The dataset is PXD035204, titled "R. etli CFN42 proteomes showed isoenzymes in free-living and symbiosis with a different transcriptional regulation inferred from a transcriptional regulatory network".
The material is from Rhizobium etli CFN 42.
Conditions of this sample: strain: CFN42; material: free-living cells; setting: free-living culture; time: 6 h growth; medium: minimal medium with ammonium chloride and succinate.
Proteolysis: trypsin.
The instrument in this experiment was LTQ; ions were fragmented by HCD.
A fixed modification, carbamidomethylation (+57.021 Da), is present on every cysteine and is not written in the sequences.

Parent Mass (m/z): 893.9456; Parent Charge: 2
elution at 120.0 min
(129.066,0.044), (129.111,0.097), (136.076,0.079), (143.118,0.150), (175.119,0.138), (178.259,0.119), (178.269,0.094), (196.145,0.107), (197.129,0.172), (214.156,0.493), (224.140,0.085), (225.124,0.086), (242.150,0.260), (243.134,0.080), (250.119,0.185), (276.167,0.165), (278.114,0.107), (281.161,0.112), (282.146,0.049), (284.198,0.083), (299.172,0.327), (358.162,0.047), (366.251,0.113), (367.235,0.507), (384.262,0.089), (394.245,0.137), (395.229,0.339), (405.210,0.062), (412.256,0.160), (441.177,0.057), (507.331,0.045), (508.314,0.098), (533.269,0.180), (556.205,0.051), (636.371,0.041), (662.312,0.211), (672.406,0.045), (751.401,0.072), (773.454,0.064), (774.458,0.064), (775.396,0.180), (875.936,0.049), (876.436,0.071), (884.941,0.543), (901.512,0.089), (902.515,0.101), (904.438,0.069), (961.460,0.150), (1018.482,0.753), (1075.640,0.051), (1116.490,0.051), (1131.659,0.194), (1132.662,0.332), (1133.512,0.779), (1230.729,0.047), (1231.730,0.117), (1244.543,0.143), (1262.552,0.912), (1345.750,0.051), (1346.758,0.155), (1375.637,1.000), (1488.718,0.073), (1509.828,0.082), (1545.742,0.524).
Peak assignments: 175.119 y1 +R, 276.167 y2 +T, 405.210 y3 +E, 533.269 y4 +Q, 662.312 y5 +E, 775.396 y6 +I, 904.438 y7 +E, 961.460 y8 +G, 1018.482 y9 +G, 1133.512 y10 +D, 1262.552 y11 +E, 1375.637 y12 +L, 1488.718 y13 +I, 1545.742 y14 +G, 242.150 b2 +QI, 299.172 b3 +G, 412.256 b4 +I, 1116.490 y10-NH3, 1244.543 y11-H2O, 224.140 b2-H2O, 225.124 b2-NH3, 281.161 b3-H2O, 282.146 b3-NH3, 394.245 b4-H2O, 395.229 b4-NH3, 507.331 b5-H2O, 508.314 b5-NH3, 636.371 b6-H2O, 751.401 b7-H2O, 214.156 a2, 384.262 a4, 884.941 prec-H2O(2+), 243.134 LE internal, 284.198 IGI internal, 358.162 LED internal
Best match: QIGILEDGGEIEQETR (very strong)
Modifications: none; Chemical formula: C74H123N21O30; Protein match: Aspartyl/glutamyl-tRNA(Asn/Gln) amidotransferase subunit B (gatB, Q2K933); Protein positions: 257-272; Organism: Rhizobium etli; Observed mass: 1785.877 Da